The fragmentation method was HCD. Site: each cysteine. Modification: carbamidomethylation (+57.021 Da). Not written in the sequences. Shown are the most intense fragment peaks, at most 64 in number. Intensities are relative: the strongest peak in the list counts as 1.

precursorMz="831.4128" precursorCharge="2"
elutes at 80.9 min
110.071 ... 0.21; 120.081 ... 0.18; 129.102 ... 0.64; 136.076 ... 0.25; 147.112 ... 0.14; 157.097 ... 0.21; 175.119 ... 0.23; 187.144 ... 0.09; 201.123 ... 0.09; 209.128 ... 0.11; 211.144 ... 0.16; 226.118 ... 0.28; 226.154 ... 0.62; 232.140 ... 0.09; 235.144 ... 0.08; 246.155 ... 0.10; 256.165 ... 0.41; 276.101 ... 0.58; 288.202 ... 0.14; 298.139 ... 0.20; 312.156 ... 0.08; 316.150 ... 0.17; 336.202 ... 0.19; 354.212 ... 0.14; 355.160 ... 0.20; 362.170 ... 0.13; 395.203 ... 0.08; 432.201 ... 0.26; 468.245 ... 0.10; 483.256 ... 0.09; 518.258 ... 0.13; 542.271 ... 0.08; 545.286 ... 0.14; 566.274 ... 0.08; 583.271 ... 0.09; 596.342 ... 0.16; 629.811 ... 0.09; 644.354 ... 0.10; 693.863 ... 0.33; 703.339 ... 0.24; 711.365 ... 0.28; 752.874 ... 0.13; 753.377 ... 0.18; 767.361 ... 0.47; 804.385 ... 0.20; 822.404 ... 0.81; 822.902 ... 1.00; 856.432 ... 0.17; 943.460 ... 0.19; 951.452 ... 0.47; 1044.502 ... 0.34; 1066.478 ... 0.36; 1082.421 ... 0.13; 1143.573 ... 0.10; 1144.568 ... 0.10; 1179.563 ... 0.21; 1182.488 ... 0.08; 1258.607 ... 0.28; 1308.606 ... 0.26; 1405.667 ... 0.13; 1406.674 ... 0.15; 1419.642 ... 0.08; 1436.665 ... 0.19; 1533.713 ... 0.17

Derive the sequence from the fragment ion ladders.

The 2+ precursor at m/z 831.4128 corresponds to a neutral mass of 1660.811 Da.

y ladder as read from the C-terminus, with water plus a proton (19.018) as the base:
y2 276.101: +257.083 = maybe C(+57.02) + P, or E + Q; order not shown
y3 432.201: +156.100 = R
y4 545.286: +113.085 = L/I
y5 644.354: +99.068 = V
y6 804.385: +160.031 = C(+57.02)
y7 951.452: +147.067 = F
y8 1066.478: +115.026 = D
y9 1179.563: +113.085 = L/I
y10 1308.606: +129.043 = E
y11 1436.665: +128.059 = Q
y12 1533.713: +97.048 = P
Beyond the last y ion, up to the whole peptide (MH+): 128.11 = K

Starting from a proton (1.007), the b series reads from the N-terminus:
b2 226.154: +225.147 = maybe K + P; order not shown
b3 354.212: +128.058 = Q
b4 483.256: +129.044 = E
b5 596.342: +113.086 = L/I
b6 711.365: +115.023 = D

So far the sequence reads KPQELDFCVLR[257.083 Da], with masses in place of the unread parts. Each L may be isoleucine.

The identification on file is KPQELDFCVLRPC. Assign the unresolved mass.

PC[Carbamidomethyl] accounts for the 257.083 gap (calc. 257.083).
The whole peptide comes to 1660.807 Da, against 1660.811 measured.

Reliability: 99%
Ion assignments:
120.081  imm F
209.128  b2-NH3
226.118  internal PQ
226.154  b2
276.101  y2
336.202  b3-H2O
354.212  b3
355.160  internal PQE
432.201  y3
468.245  internal PQEL
483.256  b4
545.286  y4
583.271  internal PQELD
596.342  b5
644.354  y5
693.863  b11++
711.365  b6
767.361  y12++
804.385  y6
822.404  parent-H2O++
822.902  parent-NH3++
951.452  y7
1066.478  y8
1179.563  y9
1308.606  y10
1419.642  y11-NH3
1436.665  y11
1533.713  y12
Probably mixed in: GVVFDVTSGKEFYGR (2+, m/z 830.92): b2 157.097, y1 175.119, y2 232.140, b3 256.165, y3 395.203, b5 518.258, y4 542.271, y7 856.432, y8 943.460, y9 1044.502, y10 1143.573, y11 1258.607, y12 1405.667